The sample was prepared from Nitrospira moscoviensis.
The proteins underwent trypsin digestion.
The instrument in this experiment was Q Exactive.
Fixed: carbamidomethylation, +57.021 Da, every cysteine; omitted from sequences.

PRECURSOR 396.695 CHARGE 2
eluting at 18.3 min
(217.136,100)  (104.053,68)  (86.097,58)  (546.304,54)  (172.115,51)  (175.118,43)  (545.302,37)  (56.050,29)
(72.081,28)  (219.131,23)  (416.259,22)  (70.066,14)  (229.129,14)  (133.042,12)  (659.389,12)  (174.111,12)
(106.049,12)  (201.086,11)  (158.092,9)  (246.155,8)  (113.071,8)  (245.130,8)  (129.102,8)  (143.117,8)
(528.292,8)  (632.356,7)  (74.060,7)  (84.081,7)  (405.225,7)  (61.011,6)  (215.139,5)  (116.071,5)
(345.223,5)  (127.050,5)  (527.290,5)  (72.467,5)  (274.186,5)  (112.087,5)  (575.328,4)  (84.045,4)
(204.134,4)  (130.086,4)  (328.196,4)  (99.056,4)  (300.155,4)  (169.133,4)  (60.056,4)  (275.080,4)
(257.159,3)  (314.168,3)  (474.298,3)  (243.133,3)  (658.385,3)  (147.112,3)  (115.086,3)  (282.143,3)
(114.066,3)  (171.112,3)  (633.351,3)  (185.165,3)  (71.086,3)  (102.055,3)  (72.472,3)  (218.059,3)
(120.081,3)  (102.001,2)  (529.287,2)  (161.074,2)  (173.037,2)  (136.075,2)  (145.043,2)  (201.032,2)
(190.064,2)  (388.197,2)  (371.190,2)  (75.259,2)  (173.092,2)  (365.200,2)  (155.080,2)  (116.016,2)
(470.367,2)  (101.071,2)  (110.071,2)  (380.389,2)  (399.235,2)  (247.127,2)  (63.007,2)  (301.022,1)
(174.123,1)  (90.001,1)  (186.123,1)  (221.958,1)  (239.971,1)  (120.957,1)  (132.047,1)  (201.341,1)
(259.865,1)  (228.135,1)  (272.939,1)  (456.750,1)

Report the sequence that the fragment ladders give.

A precursor at m/z 396.695 with charge 2+ means a neutral mass of 791.375 Da.

y ladder as read from the C-terminus, with water plus a proton (19.018) as the base:
y1 175.118: +156.100 = R
y2 274.186: +99.068 = V
y3 405.225: +131.039 = M
y5 575.328: +170.103 = perhaps A + V, or G + L/I (order unknown)
y6 632.356: +57.028 = G
Delta mass, final y ion to intact peptide (MH+): 160.03 = C(+57.02)

The b ions, taken from the N-terminus, build up from a proton (1.007):
b2 218.059: +217.052 = perhaps C(+57.02) + G (order unknown)
b3 275.080: +57.021 = G

Joining the ladders at b 275.080 and y 405.225: 113.08 = L/I

Spectrum assigned to CGGLMVR (calc. 791.378 Da). The masses do not tell L from I, so that choice is not read from the ladders.

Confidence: confident, 99%
Assignments: Imm-M 104.053 | Imm-L/I 86.097 | y1 175.118 | Imm-V 72.081 | a1 133.042 | y1-17 158.092 | y6 632.356 | y3 405.225 | y2 274.186 | Imm-R-17 112.087 | y5 575.328 | b3 275.080 | y2-17 257.159 | b2 218.059 | a2 190.064 | y3-17 388.197 | int GGL 228.135
Probably mixed in: MIEAVAR (2+), giving b2 245.130 | y2 246.155 | y3 345.223 | y4 416.259 | y5 545.302 | y6 658.385